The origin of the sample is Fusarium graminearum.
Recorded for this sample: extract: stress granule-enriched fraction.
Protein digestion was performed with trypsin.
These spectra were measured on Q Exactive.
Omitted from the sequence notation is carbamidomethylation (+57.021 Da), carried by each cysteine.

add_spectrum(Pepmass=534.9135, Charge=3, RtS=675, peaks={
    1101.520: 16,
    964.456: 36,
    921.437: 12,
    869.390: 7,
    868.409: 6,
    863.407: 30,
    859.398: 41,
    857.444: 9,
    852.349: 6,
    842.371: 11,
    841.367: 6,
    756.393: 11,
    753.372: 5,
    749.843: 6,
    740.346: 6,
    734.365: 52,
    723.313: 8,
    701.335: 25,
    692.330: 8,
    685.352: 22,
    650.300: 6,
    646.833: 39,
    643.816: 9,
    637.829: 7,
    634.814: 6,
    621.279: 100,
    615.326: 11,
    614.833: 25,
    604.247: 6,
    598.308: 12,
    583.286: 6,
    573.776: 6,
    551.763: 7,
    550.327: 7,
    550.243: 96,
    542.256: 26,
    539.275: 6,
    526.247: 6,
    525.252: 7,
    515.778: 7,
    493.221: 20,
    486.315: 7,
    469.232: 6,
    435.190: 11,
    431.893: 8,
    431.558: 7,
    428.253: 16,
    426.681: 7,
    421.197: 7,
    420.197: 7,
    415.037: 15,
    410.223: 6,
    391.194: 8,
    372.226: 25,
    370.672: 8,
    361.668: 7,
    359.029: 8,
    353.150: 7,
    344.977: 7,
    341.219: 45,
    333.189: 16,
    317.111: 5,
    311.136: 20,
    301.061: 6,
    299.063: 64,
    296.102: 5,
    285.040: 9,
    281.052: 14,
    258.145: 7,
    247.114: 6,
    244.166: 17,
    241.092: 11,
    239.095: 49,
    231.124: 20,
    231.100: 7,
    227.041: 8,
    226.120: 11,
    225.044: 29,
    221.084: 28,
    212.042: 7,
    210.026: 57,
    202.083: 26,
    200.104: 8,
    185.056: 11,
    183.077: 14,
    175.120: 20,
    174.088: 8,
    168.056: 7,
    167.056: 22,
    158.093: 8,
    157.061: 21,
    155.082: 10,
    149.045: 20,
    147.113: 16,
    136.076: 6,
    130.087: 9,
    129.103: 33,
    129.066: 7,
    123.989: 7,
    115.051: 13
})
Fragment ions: 175.120 [y1]; 333.189 [y3]; 493.221 [y4]; 247.114 [y4²⁺]; 550.243 [y5]; 621.279 [y6]; 734.365 [y7]; 863.407 [y8]; 964.456 [y9]; 1101.520 [y10]; 643.816 [y12²⁺]; 701.335 [y13²⁺]; 202.083 [b2]; 317.111 [b3]; 370.672 [b7²⁺]; 435.190 [b8²⁺]; 158.093 [y1-NH3]; 604.247 [y6-NH3]; 542.256 [y10-H2O²⁺]; 634.814 [y12-H2O²⁺]; 692.330 [y13-H2O²⁺]; 749.843 [y14-NH3²⁺]; 185.056 [b2-NH3]; 723.313 [b7-NH3]; 361.668 [b7-H2O²⁺]; 852.349 [b8-NH3]; 426.681 [b8-NH3²⁺]; 174.088 [a2]
Interpretation: SNDGKHTELAGCSAR - high, 99%
PTMs: only the fixed ones
Formula: C62H103N23O25S
Monoisotopic mass: 1601.7216 Da
Precursor error: -1.8 ppm
Explained intensity: 36%
Protein: L-type lectin-like domain-containing protein (FUG_LOCUS122116, A0A4U9F543)
Protein positions: 537-551
Observed mass: 1601.719 Da